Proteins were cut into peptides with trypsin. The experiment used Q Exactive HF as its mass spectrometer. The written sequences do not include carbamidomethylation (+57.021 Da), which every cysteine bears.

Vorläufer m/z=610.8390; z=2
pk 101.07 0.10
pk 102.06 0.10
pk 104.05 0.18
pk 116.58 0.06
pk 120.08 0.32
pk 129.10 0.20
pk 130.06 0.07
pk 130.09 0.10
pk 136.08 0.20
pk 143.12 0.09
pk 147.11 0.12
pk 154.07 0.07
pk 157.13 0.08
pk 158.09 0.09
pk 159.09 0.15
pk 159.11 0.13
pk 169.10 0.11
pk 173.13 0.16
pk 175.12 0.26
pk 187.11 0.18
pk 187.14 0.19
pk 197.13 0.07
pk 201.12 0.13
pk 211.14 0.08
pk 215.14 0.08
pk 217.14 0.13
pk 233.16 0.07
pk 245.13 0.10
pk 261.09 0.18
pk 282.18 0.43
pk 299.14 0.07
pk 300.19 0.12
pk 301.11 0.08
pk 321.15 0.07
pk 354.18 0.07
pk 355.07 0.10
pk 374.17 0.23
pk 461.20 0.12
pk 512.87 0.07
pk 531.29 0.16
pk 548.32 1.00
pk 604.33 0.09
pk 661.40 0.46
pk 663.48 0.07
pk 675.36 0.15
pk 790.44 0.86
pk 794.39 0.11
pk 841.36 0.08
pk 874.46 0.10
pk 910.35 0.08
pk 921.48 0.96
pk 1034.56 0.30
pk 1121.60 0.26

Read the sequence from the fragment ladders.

Given a precursor m/z of 610.8390 and a charge of 2+, the neutral mass equals 1219.663 Da.

y series read C-terminus first; origin at water plus a proton (19.018):
y1 175.12: +156.10 = R
y ion 548.32: +373.20 = a gap of unknown composition
y ion 661.40: +113.08 = L/I
y ion 790.44: +129.04 = E
y ion 921.48: +131.04 = M
y ion 1034.56: +113.08 = L/I
y ion 1121.60: +87.04 = S
MH+ exceeds the last y ion by 99.07, corresponding to V

Starting from a proton (1.007), the b series reads from the N-terminus:
b2 187.11: +186.10 = possibly S + V (order not shown)
b3 300.19: +113.08 = L/I

So far the sequence reads VSLMEL[373.20 Da]R, with masses in place of the unread parts. Each L may be isoleucine.

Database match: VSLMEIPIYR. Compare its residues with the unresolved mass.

PIY weighs 373.200, for the gap of 373.20.
The whole peptide comes to 1219.663 Da, against 1219.663 measured.

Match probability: 99%
Matched peaks: y1+ +R at 175.12, y4+ +PIY at 548.32, y5+ +I at 661.40, y6+ +E at 790.44, y7+ +M at 921.48, y8+ +L at 1034.56, y9+ +S at 1121.60, b2+ +VS at 187.11, b3+ +L at 300.19, y1-NH3+ at 158.09, y2-NH3+ at 321.15, y4-NH3+ at 531.29, b2-H2O+ at 169.10, b3-H2O+ at 282.18, a2+ at 159.11, internal SL-CO at 173.13, internal SL at 201.12, internal IP at 211.14, internal LM-CO at 217.14, internal LM at 245.13, internal ME at 261.09, internal LME at 374.17, internal SLME at 461.20, Imm-E at 102.06, Imm-M at 104.05, Imm-Y at 136.08